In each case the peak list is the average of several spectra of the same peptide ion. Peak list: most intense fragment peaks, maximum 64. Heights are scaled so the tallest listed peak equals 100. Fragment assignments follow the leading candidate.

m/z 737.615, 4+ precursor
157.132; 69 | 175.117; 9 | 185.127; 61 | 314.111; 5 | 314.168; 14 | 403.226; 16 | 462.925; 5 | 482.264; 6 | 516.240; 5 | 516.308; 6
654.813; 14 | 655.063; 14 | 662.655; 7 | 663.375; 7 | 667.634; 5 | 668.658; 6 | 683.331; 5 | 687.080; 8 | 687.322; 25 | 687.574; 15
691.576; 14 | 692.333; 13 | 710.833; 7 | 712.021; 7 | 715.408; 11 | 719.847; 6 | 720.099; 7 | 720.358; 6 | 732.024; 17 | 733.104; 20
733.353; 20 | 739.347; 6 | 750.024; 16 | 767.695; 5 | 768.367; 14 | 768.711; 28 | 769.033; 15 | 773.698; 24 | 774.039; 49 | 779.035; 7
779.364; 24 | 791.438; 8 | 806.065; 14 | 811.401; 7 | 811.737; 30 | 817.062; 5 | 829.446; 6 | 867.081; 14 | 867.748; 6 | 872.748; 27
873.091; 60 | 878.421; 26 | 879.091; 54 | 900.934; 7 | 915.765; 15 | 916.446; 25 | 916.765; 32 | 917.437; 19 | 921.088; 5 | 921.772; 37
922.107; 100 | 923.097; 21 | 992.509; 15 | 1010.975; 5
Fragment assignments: y(1) +R at 175.117; y(6) at 715.408; y(7) +N at 829.446; y(8) +Y at 992.509; y(14)++ at 917.437; y(17)+++ +DIW at 750.024; y(18)+++ +A at 773.698; y(19)+++ +L at 811.401; y(21)+++ +EW[+15.9949] at 921.772; y(21)++++ at 691.576; y(22)++++ +L at 719.847; b(2) +AL at 185.127; b(3) +E at 314.168; b(4) +W[+15.9949] at 516.240; b(14)-H2O++ at 900.934; a(2) at 157.132; precursor-H2O++++ at 733.104; precursor-NH3++++ at 733.353; y(22)++++ 13C at 720.099; y(22)++++ 13C2 at 720.358; y(18)+++ 13C at 774.039; y(21)+++ 13C at 922.107
First choice: ALEW[+15.9949]LADIWWDDK[+15.9949]K[+15.9949]HYNPSLKDR
How sure: favoured
Other possibilities: ALEWLADIW[+15.9949]WDDK[+15.9949]K[+15.9949]HYNPSLKDR - outside chance
Too few site-determining ions to place the modification firmly.

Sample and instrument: Method used for fragmentation: HCD.